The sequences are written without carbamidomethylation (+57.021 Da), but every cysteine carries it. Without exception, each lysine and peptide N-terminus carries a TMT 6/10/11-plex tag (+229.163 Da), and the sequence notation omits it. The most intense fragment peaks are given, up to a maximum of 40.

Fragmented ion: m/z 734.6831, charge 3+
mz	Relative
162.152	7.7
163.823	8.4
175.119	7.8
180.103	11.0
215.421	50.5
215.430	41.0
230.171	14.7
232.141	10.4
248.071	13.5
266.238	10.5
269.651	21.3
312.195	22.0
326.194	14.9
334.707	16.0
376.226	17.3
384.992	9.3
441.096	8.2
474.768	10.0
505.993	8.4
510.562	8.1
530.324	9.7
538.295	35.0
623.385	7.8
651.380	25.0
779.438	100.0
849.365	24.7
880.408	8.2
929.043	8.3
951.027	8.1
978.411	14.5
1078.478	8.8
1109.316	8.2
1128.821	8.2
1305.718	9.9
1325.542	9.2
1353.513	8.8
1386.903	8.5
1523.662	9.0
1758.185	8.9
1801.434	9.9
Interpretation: HGNIQVSCVECSNQQGR (confidence 90%)
PTMs: only the fixed ones; Theoretical neutral mass: 2201.0269 Da; Mass error: +0.3 ppm; Backbone bonds with an ion: 7 of 16; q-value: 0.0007; Species: Homo sapiens
Labelled peaks: [(779.438, "b5"), (538.295, "b3"), (651.380, "b4"), (849.365, "y7"), (269.651, "b3^2"), (326.194, "b4^2"), (230.171, "cleaved tag"), (978.411, "y8"), (232.141, "y2"), (623.385, "a4"), (175.119, "y1")]

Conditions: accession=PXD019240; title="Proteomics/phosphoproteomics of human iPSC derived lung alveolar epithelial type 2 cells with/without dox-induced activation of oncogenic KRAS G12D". Biological source: Homo sapiens. Sample details: strain: iPSC line with NKX2-1 GFP and SFTPC tdTomato reporters; material: iPSC-derived alveolar epithelial type 2 cells; genotype: doxycycline-inducible KRAS G12D in AAVS1; extract: whole proteome; tmt mix: doxycycline vs vehicle. Peptides were generated by digestion with trypsin. Spectrometer: Q Exactive HF-X. These are deconvoluted peaks, so an ion of higher charge, the precursor included, can appear at its 1+ m/z.